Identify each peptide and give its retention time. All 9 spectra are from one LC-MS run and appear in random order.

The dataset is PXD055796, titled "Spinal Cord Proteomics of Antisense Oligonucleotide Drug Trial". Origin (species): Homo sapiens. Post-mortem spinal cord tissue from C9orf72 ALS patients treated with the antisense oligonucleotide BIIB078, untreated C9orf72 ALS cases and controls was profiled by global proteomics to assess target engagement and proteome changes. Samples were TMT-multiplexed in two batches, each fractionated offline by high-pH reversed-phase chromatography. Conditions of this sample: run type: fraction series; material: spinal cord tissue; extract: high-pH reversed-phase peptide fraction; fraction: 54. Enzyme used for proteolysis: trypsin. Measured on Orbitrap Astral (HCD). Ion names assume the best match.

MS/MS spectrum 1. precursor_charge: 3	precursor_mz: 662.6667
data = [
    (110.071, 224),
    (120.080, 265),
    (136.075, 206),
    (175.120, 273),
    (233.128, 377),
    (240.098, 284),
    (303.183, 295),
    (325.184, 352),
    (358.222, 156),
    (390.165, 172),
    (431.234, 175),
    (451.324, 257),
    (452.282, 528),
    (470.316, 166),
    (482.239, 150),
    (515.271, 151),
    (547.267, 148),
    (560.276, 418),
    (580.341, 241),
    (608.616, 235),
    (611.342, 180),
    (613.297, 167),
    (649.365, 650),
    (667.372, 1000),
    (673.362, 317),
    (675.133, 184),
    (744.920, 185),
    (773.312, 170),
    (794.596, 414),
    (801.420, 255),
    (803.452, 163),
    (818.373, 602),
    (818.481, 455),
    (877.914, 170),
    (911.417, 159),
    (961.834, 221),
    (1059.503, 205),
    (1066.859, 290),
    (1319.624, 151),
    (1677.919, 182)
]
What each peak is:
m/z 175.120: y1+ +R
m/z 431.234: y3+ +QQ
m/z 560.276: y4+ +E
m/z 673.362: y5+ +L
m/z 801.420: y6+ +Q
m/z 1059.503: y8+ +EE
m/z 1319.624: y10+ +PY
m/z 452.282: b1+ +[TMTpro]-F
m/z 580.341: b2+ +Q
m/z 667.372: b3+ +S
m/z 649.365: b3-H2O+
m/z 390.165: internal PYE
m/z 120.080: imm. F
m/z 136.075: imm. Y
Sequences that fit: {"[TMTpro]-FQSPYEEQLEQQR": "almost certain, 99%"}
RT (min): 5.6

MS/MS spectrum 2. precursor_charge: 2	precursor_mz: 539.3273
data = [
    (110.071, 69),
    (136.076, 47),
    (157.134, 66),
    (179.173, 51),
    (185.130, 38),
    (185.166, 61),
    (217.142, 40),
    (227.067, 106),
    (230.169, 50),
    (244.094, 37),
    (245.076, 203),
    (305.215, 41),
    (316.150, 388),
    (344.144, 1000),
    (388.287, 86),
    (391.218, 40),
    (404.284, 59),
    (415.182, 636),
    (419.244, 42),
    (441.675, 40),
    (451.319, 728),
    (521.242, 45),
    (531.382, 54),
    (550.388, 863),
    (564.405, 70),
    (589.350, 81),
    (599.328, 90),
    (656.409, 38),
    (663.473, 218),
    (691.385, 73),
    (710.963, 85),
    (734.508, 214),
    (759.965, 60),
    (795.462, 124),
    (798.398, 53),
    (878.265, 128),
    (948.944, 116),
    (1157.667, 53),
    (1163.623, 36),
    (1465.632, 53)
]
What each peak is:
m/z 451.319: y1+ +K[TMTpro]
m/z 550.388: y2+ +V
m/z 663.473: y3+ +I
m/z 734.508: y4+ +A
m/z 245.076: b2+ +[Acetyl]-SD
m/z 344.144: b3+ +V
m/z 415.182: b4+ +A
m/z 227.067: b2-H2O+
m/z 316.150: a3+
m/z 157.134: internal AI-CO
m/z 185.130: internal AI
m/z 305.215: tag ion
Sequences that fit: {"[Acetyl]-SDVAIVK[TMTpro]": "almost certain, 99%"}
RT (min): 6.2

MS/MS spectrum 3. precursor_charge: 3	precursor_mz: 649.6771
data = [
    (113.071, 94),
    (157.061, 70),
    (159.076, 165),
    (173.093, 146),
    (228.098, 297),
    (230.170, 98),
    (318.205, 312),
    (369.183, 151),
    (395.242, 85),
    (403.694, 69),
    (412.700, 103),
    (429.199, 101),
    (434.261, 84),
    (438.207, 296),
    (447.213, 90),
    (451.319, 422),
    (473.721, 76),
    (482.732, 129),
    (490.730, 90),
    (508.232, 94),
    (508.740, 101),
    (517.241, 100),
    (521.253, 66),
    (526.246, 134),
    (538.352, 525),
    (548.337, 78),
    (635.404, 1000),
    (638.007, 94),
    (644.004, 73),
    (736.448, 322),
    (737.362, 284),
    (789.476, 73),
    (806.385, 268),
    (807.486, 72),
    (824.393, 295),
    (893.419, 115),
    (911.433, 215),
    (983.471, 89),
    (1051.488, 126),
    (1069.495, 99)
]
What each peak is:
m/z 451.319: y1+ +K[TMTpro]
m/z 538.352: y2+ +S
m/z 635.404: y3+ +P
m/z 318.205: y3++
m/z 736.448: y4+ +T
m/z 807.486: y5+ +A
m/z 737.362: b4+
m/z 824.393: b5+ +S
m/z 911.433: b6+ +S
m/z 1069.495: b8+ +AS
m/z 789.476: y5-H2O+
m/z 395.242: y5-H2O++
m/z 806.385: b5-H2O+
m/z 893.419: b6-H2O+
m/z 1051.488: b8-H2O+
m/z 644.004: precursor-NH3+++
m/z 159.076: internal SA
m/z 173.093: internal AT
Sequences that fit: {"[TMTpro]-ETDSSSASAATPSK[TMTpro]": "almost certain, 99%"}
RT (min): 1.9

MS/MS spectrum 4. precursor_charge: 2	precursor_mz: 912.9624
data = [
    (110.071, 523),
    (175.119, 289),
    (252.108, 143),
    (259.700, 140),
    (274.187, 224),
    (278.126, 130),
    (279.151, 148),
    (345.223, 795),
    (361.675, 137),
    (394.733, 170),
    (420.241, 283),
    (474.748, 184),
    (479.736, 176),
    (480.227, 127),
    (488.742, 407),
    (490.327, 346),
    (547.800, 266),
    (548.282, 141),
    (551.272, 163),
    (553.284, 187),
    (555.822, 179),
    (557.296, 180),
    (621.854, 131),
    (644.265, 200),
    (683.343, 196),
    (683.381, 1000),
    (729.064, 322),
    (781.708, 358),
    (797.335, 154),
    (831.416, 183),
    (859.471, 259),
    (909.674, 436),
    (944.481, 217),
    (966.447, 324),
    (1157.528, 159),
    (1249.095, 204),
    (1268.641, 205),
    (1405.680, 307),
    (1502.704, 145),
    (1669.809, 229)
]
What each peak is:
m/z 175.119: y1+ +R
m/z 274.187: y2+ +V
m/z 345.223: y3+ +A
m/z 1268.641: y10+
m/z 1405.680: y11+ +H
m/z 420.241: b1+ +[TMTpro]-D
m/z 557.296: b2+ +H
m/z 683.343: b8++
m/z 110.071: imm. H
Sequences that fit: {"[TMTpro]-DHQYQFLEDAVR": "almost certain, 99%"}
RT (min): 5.5

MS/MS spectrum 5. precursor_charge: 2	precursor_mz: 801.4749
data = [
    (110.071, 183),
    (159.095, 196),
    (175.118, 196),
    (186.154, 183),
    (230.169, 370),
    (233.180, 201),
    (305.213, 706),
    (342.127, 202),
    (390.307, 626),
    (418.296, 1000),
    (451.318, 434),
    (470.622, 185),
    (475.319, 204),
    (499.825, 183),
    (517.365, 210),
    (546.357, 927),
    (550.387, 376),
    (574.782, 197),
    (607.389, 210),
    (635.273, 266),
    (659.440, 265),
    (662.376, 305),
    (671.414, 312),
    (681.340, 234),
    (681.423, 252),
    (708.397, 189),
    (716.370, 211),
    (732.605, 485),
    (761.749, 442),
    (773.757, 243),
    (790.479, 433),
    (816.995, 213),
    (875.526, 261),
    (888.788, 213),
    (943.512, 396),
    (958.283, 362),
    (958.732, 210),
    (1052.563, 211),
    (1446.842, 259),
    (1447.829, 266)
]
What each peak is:
m/z 451.318: y1+ +K[TMTpro]
m/z 550.387: y2+ +V
m/z 681.423: y3+ +M
m/z 943.512: y5+ +MM
m/z 418.296: b1+ +[TMTpro]-I
m/z 546.357: b2+ +Q
m/z 659.440: b3+ +L
m/z 790.479: b4+ +M
m/z 1052.563: b6+ +MM
m/z 390.307: a1+
m/z 305.213: tag ion
Sequences that fit: {"[TMTpro]-IQLMMMVK[TMTpro]": "almost certain, 99%"}
RT (min): 13.0

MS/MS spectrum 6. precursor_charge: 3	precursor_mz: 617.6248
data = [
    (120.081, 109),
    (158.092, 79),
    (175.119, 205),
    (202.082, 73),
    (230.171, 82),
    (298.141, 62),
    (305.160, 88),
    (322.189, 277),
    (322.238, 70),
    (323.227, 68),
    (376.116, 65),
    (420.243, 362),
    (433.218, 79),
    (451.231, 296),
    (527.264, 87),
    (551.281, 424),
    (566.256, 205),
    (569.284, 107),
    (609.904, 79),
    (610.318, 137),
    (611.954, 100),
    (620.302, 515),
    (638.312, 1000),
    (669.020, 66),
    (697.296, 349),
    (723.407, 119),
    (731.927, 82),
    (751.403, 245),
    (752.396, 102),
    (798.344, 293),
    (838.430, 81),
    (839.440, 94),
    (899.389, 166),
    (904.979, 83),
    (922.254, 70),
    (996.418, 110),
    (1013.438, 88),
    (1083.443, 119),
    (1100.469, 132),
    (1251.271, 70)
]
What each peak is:
m/z 175.119: y1+ +R
m/z 322.189: y2+ +F
m/z 451.231: y3+ +E
m/z 566.256: y4+ +D
m/z 697.296: y5+ +M
m/z 798.344: y6+ +T
m/z 899.389: y7+ +T
m/z 1013.438: y8+ +N
m/z 1100.469: y9+ +S
m/z 420.243: b1+ +[TMTpro]-D
m/z 551.281: b2+ +M
m/z 638.312: b3+ +S
m/z 751.403: b4+ +I
m/z 838.430: b5+ +S
m/z 158.092: y1-NH3+
m/z 305.160: y2-NH3+
m/z 433.218: y3-H2O+
m/z 996.418: y8-NH3+
m/z 1083.443: y9-NH3+
m/z 620.302: b3-H2O+
m/z 610.318: a3+
m/z 723.407: a4+
m/z 611.954: precursor-NH3+++
m/z 202.082: internal SN
m/z 376.116: internal MDE
m/z 120.081: imm. F
Sequences that fit: {"[TMTpro]-DMSISNTTMDEFR": "almost certain, 99%"}
RT (min): 7.4

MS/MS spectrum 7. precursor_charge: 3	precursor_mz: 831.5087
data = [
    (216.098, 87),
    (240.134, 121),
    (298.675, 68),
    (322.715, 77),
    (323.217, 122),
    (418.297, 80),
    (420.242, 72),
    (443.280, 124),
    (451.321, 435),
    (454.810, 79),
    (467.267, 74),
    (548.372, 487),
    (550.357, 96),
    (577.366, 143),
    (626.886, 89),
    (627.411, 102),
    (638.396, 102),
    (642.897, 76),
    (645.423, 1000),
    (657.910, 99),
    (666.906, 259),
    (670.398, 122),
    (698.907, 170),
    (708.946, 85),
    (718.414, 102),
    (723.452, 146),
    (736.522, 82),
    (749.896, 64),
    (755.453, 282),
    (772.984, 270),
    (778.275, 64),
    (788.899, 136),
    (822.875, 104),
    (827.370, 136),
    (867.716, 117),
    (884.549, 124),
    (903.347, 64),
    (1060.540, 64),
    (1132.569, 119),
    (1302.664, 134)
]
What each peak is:
m/z 451.321: y1+ +K[TMTpro]
m/z 548.372: y2+ +P
m/z 645.423: y3+ +P
m/z 323.217: y3++
m/z 884.549: y6+ +PAA
m/z 577.366: y9++ +GLV
m/z 626.886: b6++
m/z 670.398: b7++ +S
m/z 698.907: b8++ +G
m/z 755.453: b9++ +L
m/z 627.411: y3-H2O+
m/z 216.098: internal ASG
m/z 240.134: internal PAA
Sequences that fit: {"[TMTpro]-K[TMTpro]PM[Oxidation]SLASGLVPAAPPK[TMTpro]": "almost certain, 99%"}
RT (min): 7.8

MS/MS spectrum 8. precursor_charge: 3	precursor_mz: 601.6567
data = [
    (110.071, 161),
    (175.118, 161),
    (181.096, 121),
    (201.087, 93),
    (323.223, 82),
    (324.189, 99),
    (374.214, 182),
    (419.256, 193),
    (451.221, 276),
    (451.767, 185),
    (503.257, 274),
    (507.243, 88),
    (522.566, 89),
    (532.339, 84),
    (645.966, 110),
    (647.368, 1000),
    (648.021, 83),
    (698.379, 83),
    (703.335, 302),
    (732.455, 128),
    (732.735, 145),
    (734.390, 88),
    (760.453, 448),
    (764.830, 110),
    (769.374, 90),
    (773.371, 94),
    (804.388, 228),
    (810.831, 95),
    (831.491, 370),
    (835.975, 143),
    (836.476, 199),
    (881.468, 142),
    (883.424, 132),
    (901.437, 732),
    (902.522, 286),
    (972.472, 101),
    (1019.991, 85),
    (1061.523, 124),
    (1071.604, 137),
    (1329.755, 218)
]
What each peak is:
m/z 175.118: y1+ +R
m/z 374.214: y3+ +AQ
m/z 503.257: y4+ +E
m/z 703.335: y6+ +AE
m/z 804.388: y7+ +T
m/z 901.437: y8+ +P
m/z 451.221: y8++
m/z 972.472: y9+ +A
m/z 419.256: b1+ +[TMTpro]-N
m/z 532.339: b2+ +L
m/z 647.368: b3+ +D
m/z 760.453: b4+ +L
m/z 831.491: b5+ +A
m/z 902.522: b6+ +A
m/z 883.424: y8-H2O+
m/z 732.455: a4+
m/z 201.087: internal AE
Sequences that fit: {"[TMTpro]-NLDLAAPTAEEAQR": "almost certain, 99%"}
RT (min): 5.4

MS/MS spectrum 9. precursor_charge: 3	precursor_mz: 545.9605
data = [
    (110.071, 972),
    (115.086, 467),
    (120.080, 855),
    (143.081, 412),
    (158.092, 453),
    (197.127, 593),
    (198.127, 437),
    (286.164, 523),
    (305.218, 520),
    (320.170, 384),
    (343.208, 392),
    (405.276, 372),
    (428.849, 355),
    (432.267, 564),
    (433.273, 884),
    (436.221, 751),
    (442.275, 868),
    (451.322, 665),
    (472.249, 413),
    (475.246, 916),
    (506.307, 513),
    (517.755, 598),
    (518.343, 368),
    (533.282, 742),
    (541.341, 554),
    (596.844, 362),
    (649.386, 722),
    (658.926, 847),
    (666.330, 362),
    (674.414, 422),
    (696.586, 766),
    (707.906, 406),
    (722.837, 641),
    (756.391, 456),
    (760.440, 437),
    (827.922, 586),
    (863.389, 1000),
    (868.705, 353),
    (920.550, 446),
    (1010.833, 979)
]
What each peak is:
m/z 343.208: y3+ +PAR
m/z 472.249: y4+ +E
m/z 863.389: y7+ +FED
m/z 433.273: b1+ +[TMTpro]-Q
m/z 674.414: b3+ +IQ
m/z 920.550: b5+ +VF
m/z 158.092: y1-NH3+
m/z 405.276: a1+
m/z 120.080: imm. F
Sequences that fit: {"[TMTpro]-QIQVFEDEPAR": "almost certain, 99%"}
RT (min): 5.8